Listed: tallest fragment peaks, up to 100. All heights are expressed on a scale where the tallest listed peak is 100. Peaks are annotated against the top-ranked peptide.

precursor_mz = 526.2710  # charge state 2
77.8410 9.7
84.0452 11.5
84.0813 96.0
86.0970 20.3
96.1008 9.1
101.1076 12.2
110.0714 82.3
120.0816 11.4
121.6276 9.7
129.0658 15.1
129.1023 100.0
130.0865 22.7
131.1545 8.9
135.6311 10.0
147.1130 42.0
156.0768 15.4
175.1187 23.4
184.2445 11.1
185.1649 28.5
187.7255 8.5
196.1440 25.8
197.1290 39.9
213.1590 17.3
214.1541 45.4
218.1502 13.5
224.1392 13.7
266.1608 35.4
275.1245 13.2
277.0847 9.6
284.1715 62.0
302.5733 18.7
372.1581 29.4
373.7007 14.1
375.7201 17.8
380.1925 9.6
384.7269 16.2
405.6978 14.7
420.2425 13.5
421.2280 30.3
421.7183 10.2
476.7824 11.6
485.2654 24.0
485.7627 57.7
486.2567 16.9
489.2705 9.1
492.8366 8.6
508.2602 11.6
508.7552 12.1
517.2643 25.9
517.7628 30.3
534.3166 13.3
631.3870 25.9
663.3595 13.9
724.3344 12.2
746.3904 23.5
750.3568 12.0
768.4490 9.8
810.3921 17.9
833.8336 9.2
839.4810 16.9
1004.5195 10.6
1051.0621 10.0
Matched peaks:
129.10,y1-H2O+
84.08,imm(K-NH3)
110.07,imm(H)
284.17,y2+
214.15,a2+
147.11,y1+
266.16,y2-H2O+
421.23,y3+
517.76,precursor-NH3++
372.16,b3-NH3+
517.26,precursor-H2O++
746.39,y6-CH4SO+
130.09,y1-NH3+
86.10,imm(L/I)
810.39,y6+
405.70,y6++
373.70,y6-CH4SO++
663.36,y5+
224.14,b2-H2O+
534.32,y4+
101.11,imm(K)
750.36,b6-H2O+
84.05,imm(E-H2O)
380.19,ELH internal
Possible identities:
1) QIM(ox)ELHHK | 0.99
Modifications: oxidation on M3 | Molecular formula: C45H74N14O13S | Precursor mass error: -0.6 ppm | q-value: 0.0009 | Species: Aspergillus brasiliensis | Neutral mass: 1050.527 Da

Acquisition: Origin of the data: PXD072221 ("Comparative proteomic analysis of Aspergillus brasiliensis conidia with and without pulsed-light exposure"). Derived from Aspergillus brasiliensis CBS 101740. Experimental condition: strain: CBS 101740; material: conidia; treatment: untreated control; dose: 0 J/cm2. The proteins were cleaved with trypsin. Mass spectrometer: Q Exactive HF.